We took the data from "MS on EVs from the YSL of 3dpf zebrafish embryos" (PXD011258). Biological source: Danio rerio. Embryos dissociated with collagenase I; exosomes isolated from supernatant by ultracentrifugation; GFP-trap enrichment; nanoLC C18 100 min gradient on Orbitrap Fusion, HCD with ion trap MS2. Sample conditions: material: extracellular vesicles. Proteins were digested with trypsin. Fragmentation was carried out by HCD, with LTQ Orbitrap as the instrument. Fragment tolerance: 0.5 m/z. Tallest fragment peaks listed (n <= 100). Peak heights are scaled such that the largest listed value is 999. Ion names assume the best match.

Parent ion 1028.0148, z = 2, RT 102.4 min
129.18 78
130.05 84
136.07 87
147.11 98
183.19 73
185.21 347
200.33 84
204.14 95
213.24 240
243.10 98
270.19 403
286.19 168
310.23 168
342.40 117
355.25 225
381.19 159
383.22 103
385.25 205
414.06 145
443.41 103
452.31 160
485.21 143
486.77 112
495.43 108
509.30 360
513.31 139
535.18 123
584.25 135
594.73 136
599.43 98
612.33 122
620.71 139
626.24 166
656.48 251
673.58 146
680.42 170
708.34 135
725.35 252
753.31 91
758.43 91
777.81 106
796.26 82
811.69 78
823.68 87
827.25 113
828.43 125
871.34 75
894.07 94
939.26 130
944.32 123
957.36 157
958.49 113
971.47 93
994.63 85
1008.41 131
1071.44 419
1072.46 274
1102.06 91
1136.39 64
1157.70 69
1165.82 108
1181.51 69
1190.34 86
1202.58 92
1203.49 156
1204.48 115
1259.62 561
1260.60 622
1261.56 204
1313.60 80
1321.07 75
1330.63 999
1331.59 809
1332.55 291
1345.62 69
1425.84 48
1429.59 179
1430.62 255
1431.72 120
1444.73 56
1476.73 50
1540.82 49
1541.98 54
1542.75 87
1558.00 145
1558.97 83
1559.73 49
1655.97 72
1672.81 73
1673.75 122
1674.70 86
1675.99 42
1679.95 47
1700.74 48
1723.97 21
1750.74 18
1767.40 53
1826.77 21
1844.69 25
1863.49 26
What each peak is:
| m/z | ion |
|---|---|
| 147.11 | y1+ |
| 310.23 | y2+ |
| 381.19 | y3+ |
| 452.31 | y4+ |
| 509.30 | y5+ |
| 656.48 | y6+ |
| 828.43 | y8+ |
| 957.36 | y9+ |
| 1071.44 | y10+ |
| 1202.58 | y11+ |
| 1259.62 | y12+ |
| 1330.63 | y13+ |
| 1429.59 | y14+ |
| 1672.81 | y16+ |
| 971.47 | y19++ |
| 213.24 | b2+ |
| 270.19 | b3+ |
| 383.22 | b4+ |
| 626.24 | b6+ |
| 725.35 | b7+ |
| 796.26 | b8+ |
| 129.18 | y1-H2O+ |
| 130.05 | y1-NH3+ |
| 1313.60 | y13-NH3+ |
| 1540.82 | y15-NH3+ |
| 708.34 | b7-NH3+ |
| 185.21 | a2+ |
| 355.25 | a4+ |
| 136.07 | imm Y |
| 958.49 | y9+ isotope |
| 1072.46 | y10+ isotope |
| 1331.59 | y13+ isotope |
| 1541.98 | y15-NH3+ isotope |
Proposed peptides:
1. IVGLDQVAGMNETAFGAAYK, confident, 99%
Mods: none
Chemical formula: C91H143N23O29S
Matched intensity: 50%
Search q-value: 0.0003
Protein match: Myosin-10 isoform X1 (myh10, A0A8M3BA62)
Position in protein: 666-685
Organism: Danio rerio
Neutral mass: 2054.015 Da
Order taken from the database: D5-Q6, T13-A14